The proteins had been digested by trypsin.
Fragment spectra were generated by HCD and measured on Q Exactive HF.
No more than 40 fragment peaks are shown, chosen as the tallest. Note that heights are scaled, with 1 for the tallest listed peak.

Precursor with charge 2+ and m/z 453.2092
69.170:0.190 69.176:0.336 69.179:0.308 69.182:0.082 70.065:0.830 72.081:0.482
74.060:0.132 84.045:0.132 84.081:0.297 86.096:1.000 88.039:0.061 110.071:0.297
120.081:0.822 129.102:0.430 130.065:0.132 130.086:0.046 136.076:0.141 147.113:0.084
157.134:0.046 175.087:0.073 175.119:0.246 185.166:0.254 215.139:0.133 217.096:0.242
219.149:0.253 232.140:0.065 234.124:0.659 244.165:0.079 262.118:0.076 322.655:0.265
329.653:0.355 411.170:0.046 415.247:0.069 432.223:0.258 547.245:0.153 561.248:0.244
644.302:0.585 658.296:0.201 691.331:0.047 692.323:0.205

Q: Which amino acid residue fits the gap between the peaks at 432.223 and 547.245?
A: The spacing of 115.022 matches aspartate (D), whose residue mass is 115.027.

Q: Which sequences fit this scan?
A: NFPDAEGR (confidence 99%)

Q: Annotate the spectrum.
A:
175.119,y1 +R
232.140,y2 +G
432.223,y4 +AE
547.245,y5 +D
644.302,y6 +P
322.655,y6²⁺
262.118,b2 +NF
234.124,a2
70.065,P immonium
84.045,E-H2O immonium
88.039,D immonium
120.081,F immonium

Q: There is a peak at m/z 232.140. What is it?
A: The annotation at m/z 232.140 is y2, which stands for the last 2 residues (GR), charge 1+.

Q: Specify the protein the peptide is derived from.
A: Long chain fatty acid elongase 1 (elo-1, G5EEE5), residues 30 to 37.

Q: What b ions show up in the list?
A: b2.